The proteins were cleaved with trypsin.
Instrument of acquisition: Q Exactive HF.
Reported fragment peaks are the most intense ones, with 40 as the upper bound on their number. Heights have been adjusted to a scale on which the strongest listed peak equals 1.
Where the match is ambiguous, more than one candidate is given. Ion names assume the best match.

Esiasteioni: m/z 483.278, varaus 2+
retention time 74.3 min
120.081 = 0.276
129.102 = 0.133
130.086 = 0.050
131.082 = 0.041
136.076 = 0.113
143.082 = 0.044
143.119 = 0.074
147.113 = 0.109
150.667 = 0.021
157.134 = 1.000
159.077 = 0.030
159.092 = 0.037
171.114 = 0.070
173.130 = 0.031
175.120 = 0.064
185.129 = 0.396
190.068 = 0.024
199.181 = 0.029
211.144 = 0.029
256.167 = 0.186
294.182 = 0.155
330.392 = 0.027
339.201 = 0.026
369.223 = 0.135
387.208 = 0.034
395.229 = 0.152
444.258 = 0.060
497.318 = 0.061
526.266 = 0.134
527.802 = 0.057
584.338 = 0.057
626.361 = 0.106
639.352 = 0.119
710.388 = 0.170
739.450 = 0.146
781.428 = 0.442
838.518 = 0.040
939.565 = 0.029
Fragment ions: y1 +K at 147.113, y2 +F at 294.182, y3 +T at 395.229, y4 +M at 526.266, y5 +I at 639.352, y6 +A at 710.388, y7 +A at 781.428, b2 +AL at 185.129, b3 +A at 256.167, y1-H2O at 129.102, y1-NH3 at 130.086, a2 at 157.134, internal AA at 143.082, internal AAIM at 387.208, immonium F at 120.081
Likeliest peptide: ALAAIMTFK
Posterior probability: 99%
PTMs: none | Calculated mass: 964.5416 Da | Share of listed intensity explained: 72% | Bonds covered: 7 of 8 | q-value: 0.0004